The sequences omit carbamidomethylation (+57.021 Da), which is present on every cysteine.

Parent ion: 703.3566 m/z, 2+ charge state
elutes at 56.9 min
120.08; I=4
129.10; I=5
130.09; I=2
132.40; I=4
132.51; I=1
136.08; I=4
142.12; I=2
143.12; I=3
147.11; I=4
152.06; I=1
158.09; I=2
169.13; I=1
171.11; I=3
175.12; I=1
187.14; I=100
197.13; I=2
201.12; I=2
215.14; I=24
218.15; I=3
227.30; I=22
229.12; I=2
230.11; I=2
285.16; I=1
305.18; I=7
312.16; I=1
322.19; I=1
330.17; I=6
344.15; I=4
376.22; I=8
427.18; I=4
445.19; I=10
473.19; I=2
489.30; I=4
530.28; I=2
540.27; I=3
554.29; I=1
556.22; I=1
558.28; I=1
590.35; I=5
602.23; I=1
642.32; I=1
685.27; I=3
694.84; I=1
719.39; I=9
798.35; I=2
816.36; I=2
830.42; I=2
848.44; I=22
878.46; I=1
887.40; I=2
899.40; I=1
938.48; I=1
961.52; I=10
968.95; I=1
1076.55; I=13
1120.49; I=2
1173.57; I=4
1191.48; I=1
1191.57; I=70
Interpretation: TIDDLEETLASAK
Assignment confidence: 99%
Could also be: none
Molecular formula: C59H100N14O25; Theoretical neutral mass: 1404.6984 Da; Precursor mass error: +0.2 ppm; Share of listed intensity explained: 84%; Cleavages seen: 11 of 12
Fragment assignments: 129.10 = y1-H2O; 130.09 = y1-NH3; 147.11 = y1; 187.14 = a2; 197.13 = b2-H2O; 201.12 = y2-NH3; 215.14 = b2; 218.15 = y2; 229.12 = internal ID; 230.11 = internal ASA; 305.18 = y3; 312.16 = b3-H2O; 330.17 = b3; 344.15 = internal IDD; 376.22 = y4; 427.18 = b4-H2O; 445.19 = b4; 473.19 = internal DDLE; 489.30 = y5; 530.28 = a5; 540.27 = b5-H2O; 558.28 = b5; 590.35 = y6; 694.84 = precursor-NH3++; 719.39 = y7; 798.35 = b7-H2O; 816.36 = b7; 830.42 = y8-H2O; 848.44 = y8; 899.40 = b8-H2O; 961.52 = y9; 1076.55 = y10; 1173.57 = y11-H2O; 1191.57 = y11

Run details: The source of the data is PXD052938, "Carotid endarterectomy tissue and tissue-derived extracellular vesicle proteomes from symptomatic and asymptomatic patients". Sample origin: Homo sapiens. Proteolysis: trypsin. Fragment spectra were generated by HCD and measured on Orbitrap Exploris 480.